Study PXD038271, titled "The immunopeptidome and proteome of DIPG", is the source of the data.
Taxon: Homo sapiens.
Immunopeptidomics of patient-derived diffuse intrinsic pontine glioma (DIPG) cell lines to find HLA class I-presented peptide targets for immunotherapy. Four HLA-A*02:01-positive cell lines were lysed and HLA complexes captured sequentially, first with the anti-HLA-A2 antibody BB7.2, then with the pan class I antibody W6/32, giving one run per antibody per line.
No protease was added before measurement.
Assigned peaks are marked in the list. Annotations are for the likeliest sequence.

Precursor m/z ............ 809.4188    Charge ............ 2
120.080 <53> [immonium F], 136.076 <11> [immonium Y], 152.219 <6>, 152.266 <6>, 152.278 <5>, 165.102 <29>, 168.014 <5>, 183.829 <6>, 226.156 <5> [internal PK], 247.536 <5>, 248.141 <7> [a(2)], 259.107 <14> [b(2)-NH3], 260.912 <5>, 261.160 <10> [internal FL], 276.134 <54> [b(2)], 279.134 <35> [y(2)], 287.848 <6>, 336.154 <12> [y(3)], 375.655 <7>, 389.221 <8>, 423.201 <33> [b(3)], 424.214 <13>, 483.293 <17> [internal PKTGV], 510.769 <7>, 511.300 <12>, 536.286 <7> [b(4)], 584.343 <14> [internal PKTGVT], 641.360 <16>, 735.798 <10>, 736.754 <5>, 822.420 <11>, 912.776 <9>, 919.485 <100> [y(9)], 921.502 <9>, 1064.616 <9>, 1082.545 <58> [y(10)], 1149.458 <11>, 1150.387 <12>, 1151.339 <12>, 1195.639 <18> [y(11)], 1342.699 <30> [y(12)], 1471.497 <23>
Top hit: FQFLYPKTGVTGPY 0.99
Elemental formula: C80H112N16O20
Share of listed intensity explained: 66%
Bonds covered: 6 of 13
Precursor neutral mass: 1616.823 Da
Order not shown by the fragments: F1-Q2, P6-T11, P13-Y14